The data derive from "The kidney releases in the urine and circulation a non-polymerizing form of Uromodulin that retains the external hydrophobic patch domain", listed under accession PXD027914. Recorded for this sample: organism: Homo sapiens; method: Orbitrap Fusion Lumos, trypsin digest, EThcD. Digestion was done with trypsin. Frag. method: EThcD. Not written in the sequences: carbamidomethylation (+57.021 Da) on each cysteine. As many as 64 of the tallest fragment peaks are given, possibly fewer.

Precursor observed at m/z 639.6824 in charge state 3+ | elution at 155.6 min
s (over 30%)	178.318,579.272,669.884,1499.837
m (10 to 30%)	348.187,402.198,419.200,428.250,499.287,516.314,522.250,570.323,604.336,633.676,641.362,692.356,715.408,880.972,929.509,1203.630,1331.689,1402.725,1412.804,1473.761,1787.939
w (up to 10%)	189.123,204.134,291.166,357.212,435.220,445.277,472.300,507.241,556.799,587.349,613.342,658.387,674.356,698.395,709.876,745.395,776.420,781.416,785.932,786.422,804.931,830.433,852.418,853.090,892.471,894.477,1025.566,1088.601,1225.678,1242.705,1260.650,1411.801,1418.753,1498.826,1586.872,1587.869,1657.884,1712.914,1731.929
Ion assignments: y2 +GK (204.134); y3 +S (291.166); y4 +G (348.187); y5 +S (435.220); y6 +S (522.250); y7 +G (579.272); y8 +I (692.356); y10 +SI (892.471); y15++ (674.356); y16 +A (1418.753); y16++ (709.876); y17++ +A (745.395); y20++ +SLA (880.972); z5 (419.200); z12 (1088.601); z13 +D (1203.630); z14 +G (1260.650); z15 +A (1331.689); z16 +A (1402.725); z17 +A (1473.761); z19 +LA (1657.884); b4 (357.212); b5 +A (428.250); b6 +A (499.287); b7 +A (570.323); b8 +A (641.362); b12 (1025.566); b14 +SI (1225.678); c5 (445.277); c6 +A (516.314); c7 +A (587.349); c8 +A (658.387); c9 +G (715.408); c10 +D (830.433); c11 +V (929.509); c14 +ISI (1242.705); c16 +IG (1412.804); c17 +S (1499.837); c18 +S (1586.872); c21 +GSG (1787.939); z2+H (189.123); z6+H (507.241); c16-H (1411.801); c17-H (1498.826); p-H2O+++ (633.676); c18 isotope (1587.869)
Putative peptide: GVSLAAAAGDVISIIGSSGSGK (prob. 99%)
Elemental formula: C81H141N23O30
Bond coverage: 19 of 21
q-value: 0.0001
Neutral mass: 1916.025 Da
Order not fixed by the main ion series: G1-V2, S13-I14